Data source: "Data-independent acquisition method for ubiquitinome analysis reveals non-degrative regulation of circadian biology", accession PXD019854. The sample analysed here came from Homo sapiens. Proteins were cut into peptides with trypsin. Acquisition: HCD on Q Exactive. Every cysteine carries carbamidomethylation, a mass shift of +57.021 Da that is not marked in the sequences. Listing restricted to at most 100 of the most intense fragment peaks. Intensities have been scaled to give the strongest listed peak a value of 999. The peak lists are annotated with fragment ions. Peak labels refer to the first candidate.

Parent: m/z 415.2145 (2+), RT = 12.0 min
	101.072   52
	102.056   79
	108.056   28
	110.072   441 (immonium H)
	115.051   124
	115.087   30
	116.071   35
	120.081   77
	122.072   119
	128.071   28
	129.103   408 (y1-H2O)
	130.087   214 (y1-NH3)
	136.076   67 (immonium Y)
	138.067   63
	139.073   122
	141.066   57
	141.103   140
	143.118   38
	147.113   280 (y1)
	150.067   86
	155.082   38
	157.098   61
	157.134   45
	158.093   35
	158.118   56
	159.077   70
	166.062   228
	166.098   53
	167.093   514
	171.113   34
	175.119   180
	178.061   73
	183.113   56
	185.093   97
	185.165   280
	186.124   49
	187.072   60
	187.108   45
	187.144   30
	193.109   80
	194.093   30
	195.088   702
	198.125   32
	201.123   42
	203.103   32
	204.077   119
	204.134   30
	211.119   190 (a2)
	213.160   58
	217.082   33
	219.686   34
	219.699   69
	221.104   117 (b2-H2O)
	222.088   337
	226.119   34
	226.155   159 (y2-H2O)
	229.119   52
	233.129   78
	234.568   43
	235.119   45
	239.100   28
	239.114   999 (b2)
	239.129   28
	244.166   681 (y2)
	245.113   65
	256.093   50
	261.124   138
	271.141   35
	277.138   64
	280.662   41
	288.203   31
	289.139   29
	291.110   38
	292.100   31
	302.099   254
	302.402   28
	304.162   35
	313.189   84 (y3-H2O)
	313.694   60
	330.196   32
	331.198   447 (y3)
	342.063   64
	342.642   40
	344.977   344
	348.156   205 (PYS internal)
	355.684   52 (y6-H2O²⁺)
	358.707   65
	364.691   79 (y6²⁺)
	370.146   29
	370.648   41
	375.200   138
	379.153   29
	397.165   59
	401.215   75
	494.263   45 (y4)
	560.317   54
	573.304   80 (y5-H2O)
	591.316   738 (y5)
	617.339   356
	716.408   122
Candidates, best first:
1) THPYSPK | 99%
Elemental formula: C38H56N10O11
Precursor error: +1.7 ppm
Explained intensity: 42%
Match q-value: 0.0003
Measured neutral mass: 828.414 Da